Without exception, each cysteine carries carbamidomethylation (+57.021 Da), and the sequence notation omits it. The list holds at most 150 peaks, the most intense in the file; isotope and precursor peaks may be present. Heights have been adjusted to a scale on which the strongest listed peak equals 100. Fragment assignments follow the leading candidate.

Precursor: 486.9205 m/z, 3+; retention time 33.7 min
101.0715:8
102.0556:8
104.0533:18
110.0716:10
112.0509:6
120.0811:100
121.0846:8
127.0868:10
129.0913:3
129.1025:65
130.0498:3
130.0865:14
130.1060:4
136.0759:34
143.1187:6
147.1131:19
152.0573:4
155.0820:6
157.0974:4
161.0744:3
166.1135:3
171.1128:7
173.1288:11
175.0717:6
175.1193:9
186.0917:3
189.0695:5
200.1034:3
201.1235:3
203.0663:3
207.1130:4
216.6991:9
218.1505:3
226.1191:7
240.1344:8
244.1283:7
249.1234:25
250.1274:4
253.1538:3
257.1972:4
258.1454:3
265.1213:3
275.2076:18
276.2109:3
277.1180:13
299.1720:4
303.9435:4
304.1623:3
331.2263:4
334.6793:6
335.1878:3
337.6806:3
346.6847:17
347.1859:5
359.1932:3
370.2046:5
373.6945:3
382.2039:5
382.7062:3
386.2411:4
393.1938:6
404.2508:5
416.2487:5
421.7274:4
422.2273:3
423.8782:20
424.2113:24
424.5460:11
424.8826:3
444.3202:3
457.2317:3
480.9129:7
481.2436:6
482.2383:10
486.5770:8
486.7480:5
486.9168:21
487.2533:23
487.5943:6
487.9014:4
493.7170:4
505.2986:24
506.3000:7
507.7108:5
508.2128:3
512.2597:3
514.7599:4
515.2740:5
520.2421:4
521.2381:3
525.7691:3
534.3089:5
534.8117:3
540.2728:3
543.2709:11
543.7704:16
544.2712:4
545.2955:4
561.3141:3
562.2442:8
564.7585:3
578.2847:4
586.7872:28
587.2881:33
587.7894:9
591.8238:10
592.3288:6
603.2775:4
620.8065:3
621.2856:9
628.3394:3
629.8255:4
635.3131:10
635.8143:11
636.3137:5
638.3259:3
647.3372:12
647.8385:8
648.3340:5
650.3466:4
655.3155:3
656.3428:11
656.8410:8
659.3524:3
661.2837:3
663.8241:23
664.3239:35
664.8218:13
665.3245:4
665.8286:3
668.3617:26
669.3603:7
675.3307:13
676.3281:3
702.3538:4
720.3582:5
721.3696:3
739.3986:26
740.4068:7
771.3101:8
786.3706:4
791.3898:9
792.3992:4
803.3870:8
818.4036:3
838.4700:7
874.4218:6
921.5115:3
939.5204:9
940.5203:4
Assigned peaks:
* 102.0556 = immonium E
* 120.0811 = immonium F
* 121.0846 = immonium F isotope
* 129.1025 = y1-H2O
* 130.0865 = y1-NH3
* 130.1060 = y1-H2O isotope
* 136.0759 = immonium Y
* 143.1187 = internal-VA-CO
* 147.1131 = y1
* 171.1128 = internal-VA
* 173.1288 = internal-TV-CO
* 201.1235 = internal-TV
* 240.1344 = internal-EK-H2O
* 244.1283 = internal-DK
* 249.1234 = a2
* 250.1274 = a2 isotope
* 253.1538 = y4^2
* 257.1972 = y2-H2O
* 258.1454 = internal-EK
* 275.2076 = y2
* 276.2109 = y2 isotope
* 277.1180 = b2
* 359.1932 = internal-TEK
* 370.2046 = y6^2
* 386.2411 = y3-H2O
* 404.2508 = y3
* 480.9129 = precursor-H2O^3
* 481.2436 = precursor-H2O^3 isotope
* 505.2986 = y4
* 506.3000 = y4 isotope
* 520.2421 = b4
* 534.3089 = y9^2
* 534.8117 = y9^2 isotope
* 591.8238 = y10^2
* 592.3288 = y10^2 isotope
* 603.2775 = b5-H2O
* 621.2856 = b5
* 647.3372 = y11-H2O^2
* 647.8385 = y11-H2O^2 isotope
* 648.3340 = y11-H2O^2 2nd isotope
* 650.3466 = y5-H2O
* 656.3428 = y11^2
* 656.8410 = y11^2 isotope
* 668.3617 = y5
* 669.3603 = y5 isotope
* 702.3538 = b6-H2O
* 720.3582 = b6
* 739.3986 = y6
* 740.4068 = y6 isotope
* 791.3898 = b7
* 792.3992 = b7 isotope
* 838.4700 = y7
* 921.5115 = y8-H2O
* 939.5204 = y8
* 940.5203 = y8 isotope
Proposed peptide: FEDKTVAYTEKK (99%)
Modified residues: none
Molecular formula: C66H103N15O22
Calculated monoisotopic mass: 1457.7402 Da
Mass error: -0.4 ppm
Matched intensity: 48%
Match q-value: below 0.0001
Source protein: Protein disulfide-isomerase A3 (Pdia3, P27773)
Species: Mus musculus

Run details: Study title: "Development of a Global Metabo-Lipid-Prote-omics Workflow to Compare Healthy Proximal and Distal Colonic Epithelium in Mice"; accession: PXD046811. Species: Mus musculus. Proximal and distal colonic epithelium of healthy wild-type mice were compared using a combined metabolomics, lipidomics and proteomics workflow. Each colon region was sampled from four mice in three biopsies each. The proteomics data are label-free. The sample: genotype: wild type; health: healthy. Proteolytic enzyme: trypsin. Tandem mass spectra were obtained on Q Exactive HF-X by means of HCD fragmentation.